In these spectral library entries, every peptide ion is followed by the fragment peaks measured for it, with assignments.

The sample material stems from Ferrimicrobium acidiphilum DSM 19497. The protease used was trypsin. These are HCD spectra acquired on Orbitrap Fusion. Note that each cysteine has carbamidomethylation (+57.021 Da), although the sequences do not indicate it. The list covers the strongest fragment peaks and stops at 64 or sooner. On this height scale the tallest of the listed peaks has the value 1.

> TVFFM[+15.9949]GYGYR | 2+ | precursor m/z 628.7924
120.080,0.18 imm F;121.953,0.02;147.841,0.06;173.128,0.72 a2;173.404,0.05;175.117,0.04 y1;185.033,0.03;201.123,0.33 b2
267.149,0.15 int. FF-CO;285.136,0.04;295.144,0.06 int. FF;299.663,0.04;303.172,0.04;348.191,0.10 b3;381.667,0.05 y6 2+;395.204,0.13 y3
439.364,0.03;442.181,0.05 int. FFM[+15.9949];455.202,0.14 y7 2+;495.257,0.03 b4;496.734,0.08 y8-CH4SO 2+;528.735,0.34 y8 2+;558.270,0.04 y4;615.290,0.43 y5
698.323,0.13 y6-CH4SO;762.325,0.48 y6;845.398,0.20 y7-CH4SO;858.506,0.05;862.022,0.07;864.031,0.05;864.522,0.05;909.395,0.49 y7
928.549,0.03;971.565,0.05;992.464,0.48 y8-CH4SO;1056.463,1.00 y8
Match confidence: 99%

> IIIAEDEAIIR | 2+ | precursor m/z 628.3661
157.134,0.03 int. IA-CO;175.119,0.03 y1;185.128,0.05 int. IA;199.181,0.41 a2;227.176,0.40 b2;288.203,0.03 y2;298.213,0.03 int. IIA;314.171,0.02 int. IAE
340.260,0.07 b3;401.287,0.02 y3;411.296,0.02 b4;427.255,0.02 int. IIAE;429.198,0.01 int. IAED;472.325,0.04 y4;515.283,0.07 y9 2+;571.826,0.01 y10 2+
601.367,0.07 y5;716.394,0.16 y6;742.361,0.01;827.430,0.02 y7-H2O;845.436,0.33 y7;855.443,0.01 b8;916.474,0.70 y8;1011.545,0.01 y9-H2O
1029.557,1.00 y9;1142.640,0.04 y10
Match confidence: 99%

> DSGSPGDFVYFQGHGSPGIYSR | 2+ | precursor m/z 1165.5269
173.408,0.14;175.118,0.05 y1;262.152,0.09 y2;262.869,0.04;270.109,0.10 int. PGD;322.446,0.05;417.086,0.04;425.217,0.12 y3
516.244,0.06;692.378,0.52 y6;734.859,0.05 y13 2+;737.350,0.04;745.287,0.08 b8-H2O;763.293,0.14 b8;779.407,0.09 y7;836.435,0.41 y8
844.357,0.10 b9-H2O;857.931,0.21 y15 2+;862.366,0.25 b9;954.446,0.05;973.495,0.17 y9;984.468,0.07;992.479,0.89 y18 2+;993.201,0.06
1007.418,0.07 b10-H2O;1025.431,0.10 b10;1030.517,0.40 y10;1036.004,0.06 y19 2+;1036.990,0.06;1064.500,0.05 y20 2+;1065.017,0.16;1084.589,0.07
1099.499,0.07 y21-NH3 2+;1108.027,0.26 y21 2+;1108.525,0.44 y21 2+ M+1;1148.031,0.09;1148.516,0.06;1151.029,0.07;1156.536,0.38 parent-H2O 2+;1157.034,1.00 parent-NH3 2+
1158.574,0.29 y11;1172.503,0.11 b11;1220.621,0.06;1244.709,0.06;1293.602,0.06;1305.648,0.37 y12;1307.614,0.07;1357.576,0.06 b13
1451.706,0.07;1468.707,0.61 y13;1494.643,0.14 b14;1551.671,0.08 b15;1567.790,0.12 y14;1568.785,0.16 y14 M+1;1638.697,0.19 b16;1714.853,0.15 y15
1810.862,0.06;1905.868,0.10 b19;1984.925,0.08
Match confidence: 99%